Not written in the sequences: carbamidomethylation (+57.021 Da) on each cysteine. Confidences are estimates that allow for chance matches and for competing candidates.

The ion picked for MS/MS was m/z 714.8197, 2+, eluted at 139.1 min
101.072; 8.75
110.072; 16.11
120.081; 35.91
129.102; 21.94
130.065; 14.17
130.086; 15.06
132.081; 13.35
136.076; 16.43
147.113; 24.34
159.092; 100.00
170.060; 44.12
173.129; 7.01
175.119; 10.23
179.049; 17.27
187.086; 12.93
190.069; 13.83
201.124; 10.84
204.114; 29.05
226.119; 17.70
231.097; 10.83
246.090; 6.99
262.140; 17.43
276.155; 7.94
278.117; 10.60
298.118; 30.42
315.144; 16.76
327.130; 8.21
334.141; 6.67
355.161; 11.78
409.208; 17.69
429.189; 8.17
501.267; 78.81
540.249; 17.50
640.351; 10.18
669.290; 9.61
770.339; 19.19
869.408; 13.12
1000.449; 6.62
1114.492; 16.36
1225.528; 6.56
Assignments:
101.072 immonium Q
120.081 immonium F
129.102 y1-H2O
130.086 y1-NH3
147.113 y1
159.092 immonium W
173.129 int(VT-CO)
201.124 int(VT)
231.097 int(TE)
246.090 int(NM)
262.140 y2
298.118 b2-NH3
315.144 b2
409.208 y3
429.189 b3
540.249 y4
669.290 y5
770.339 y6
869.408 y7
1000.449 y8
1114.492 y9
1225.528 y10-NH3
Peptide call: WQNMVTEMFDK - confident, 99%
Mods: none; Matched intensity: 55%; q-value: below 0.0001; Protein match: Transmembrane protein (msa-1, P91844); Protein positions: 129-139; Protein's organism: Caenorhabditis elegans; Measured neutral mass: 1427.625 Da; Residues the ladder does not order: W1-Q2

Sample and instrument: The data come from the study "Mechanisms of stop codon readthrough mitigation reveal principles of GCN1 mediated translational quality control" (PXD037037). Species listed for the study: Caenorhabditis elegans and Homo sapiens. Proteins were proteolysed with trypsin. The instrument was Q Exactive HF, and the fragmentation method was HCD.